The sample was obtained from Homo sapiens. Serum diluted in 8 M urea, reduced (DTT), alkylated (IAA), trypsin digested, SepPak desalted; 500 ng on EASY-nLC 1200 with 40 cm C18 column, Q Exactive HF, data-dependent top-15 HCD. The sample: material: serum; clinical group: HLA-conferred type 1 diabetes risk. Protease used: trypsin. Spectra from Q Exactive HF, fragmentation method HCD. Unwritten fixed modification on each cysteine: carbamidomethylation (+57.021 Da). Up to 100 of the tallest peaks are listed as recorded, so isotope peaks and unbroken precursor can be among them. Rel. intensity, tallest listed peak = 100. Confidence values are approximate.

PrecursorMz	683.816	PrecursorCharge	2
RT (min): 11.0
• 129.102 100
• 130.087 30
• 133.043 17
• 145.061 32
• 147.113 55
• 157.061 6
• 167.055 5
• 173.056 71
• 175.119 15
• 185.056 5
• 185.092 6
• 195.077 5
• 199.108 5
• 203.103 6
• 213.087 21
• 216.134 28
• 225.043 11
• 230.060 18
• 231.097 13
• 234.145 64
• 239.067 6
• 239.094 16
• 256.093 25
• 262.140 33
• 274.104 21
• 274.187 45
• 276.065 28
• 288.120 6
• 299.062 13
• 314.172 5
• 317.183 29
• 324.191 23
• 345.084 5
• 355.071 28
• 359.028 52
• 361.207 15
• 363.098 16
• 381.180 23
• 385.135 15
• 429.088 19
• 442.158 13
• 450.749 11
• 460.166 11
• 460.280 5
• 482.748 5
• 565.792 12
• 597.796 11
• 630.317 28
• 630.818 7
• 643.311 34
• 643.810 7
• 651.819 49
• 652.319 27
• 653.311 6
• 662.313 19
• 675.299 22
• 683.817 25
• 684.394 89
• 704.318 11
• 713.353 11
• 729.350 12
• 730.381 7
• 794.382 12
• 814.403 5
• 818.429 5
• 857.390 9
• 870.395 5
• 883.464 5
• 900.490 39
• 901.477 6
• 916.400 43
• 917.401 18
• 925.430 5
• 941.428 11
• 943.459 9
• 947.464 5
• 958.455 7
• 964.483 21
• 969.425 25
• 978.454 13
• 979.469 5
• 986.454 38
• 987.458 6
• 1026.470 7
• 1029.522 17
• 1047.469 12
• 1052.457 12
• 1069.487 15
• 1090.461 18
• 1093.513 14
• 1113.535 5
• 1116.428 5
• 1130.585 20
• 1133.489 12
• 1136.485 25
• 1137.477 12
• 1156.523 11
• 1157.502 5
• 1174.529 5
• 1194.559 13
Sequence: [+43.0058]-ETEGLRQEM[+15.9949]SK
Probability correct: 0.90
Close rivals: -
PTMs: carbamylation on the N-terminus and oxidation on M9 | Elemental formula: C53H91N17O23S | Calculated mass: 1365.6194 Da | Share of listed intensity explained: 49% | Cleavages seen: 9 of 10 | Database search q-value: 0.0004 | Organism: Homo sapiens | Measured neutral mass: 1365.617 Da | Order taken from the database: Q7-E8
Fragment annotation: 129.10 -> y1-H2O, 130.09 -> y1-NH3, 145.06 -> a1, 147.11 -> y1, 173.06 -> b1, 216.13 -> y2-H2O, 234.15 -> y2, 256.09 -> b2-H2O, 274.10 -> b2, 288.12 -> internal-TEG, 317.18 -> y3-CH4SO, 381.18 -> y3, 385.14 -> b3-H2O, 442.16 -> b4-H2O, 450.75 -> y8-CH4SO²⁺, 460.17 -> b4, 482.75 -> y8²⁺, 565.79 -> y10-CH4SO²⁺, 597.80 -> y10²⁺, 651.82 -> precursor-CH4SO²⁺, 652.32 -> precursor-CH4SO²⁺+i, 675.30 -> precursor-NH3²⁺, 683.82 -> precursor²⁺, 729.35 -> b6, 730.38 -> y6-CH4SO, 794.38 -> y6, 900.49 -> y8-CH4SO, 947.46 -> y8-NH3, 958.46 -> a8, 964.48 -> y8, 969.43 -> b8-NH3, 986.45 -> b8, 987.46 -> b8+i, 1069.49 -> b9-CH4SO, 1130.59 -> y10-CH4SO, 1133.49 -> b9, 1156.52 -> b10-CH4SO